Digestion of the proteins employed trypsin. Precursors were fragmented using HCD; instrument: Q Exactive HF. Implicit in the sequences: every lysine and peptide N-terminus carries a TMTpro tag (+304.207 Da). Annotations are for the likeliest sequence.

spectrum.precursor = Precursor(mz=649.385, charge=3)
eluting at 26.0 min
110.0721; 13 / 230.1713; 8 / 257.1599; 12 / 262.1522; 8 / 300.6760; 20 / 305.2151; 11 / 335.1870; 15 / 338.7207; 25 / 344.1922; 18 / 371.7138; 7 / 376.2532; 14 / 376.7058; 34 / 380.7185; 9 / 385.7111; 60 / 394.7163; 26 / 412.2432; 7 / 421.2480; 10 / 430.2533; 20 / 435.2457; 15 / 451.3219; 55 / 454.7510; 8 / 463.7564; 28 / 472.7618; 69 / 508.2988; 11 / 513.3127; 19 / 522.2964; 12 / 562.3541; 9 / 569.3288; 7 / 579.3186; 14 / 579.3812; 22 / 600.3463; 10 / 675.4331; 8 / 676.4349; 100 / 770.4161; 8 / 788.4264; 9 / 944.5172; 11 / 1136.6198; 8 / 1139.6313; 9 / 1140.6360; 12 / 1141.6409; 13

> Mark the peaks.
immonium H at 110.0721, b2++ at 257.1599, b3++ at 300.6760, whole tag at 305.2151, b4-H2O++ at 335.1870, y3++ at 338.7207, b4++ at 344.1922, b1+ at 376.2532, b5-H2O++ at 385.7111, b5++ at 394.7163, b6-H2O++ at 435.2457, y1+ at 451.3219, b7-H2O++ at 463.7564, b7++ at 472.7618, b2+ at 513.3127, b8++ at 522.2964, y2-NH3+ at 562.3541, b9++ at 579.3186, y2+ at 579.3812, b3+ at 600.3463, y3+ at 676.4349, b5-H2O+ at 770.4161, b5+ at 788.4264, b7+ at 944.5172

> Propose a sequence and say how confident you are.
AHSSTVGVNLPQK [0.99]

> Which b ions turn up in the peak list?
b1, b2, b3, b4, b5, b7, b8 and b9.

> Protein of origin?
Phosphoglycerate kinase 2 (Pgk2, P09041), residues 172 to 184.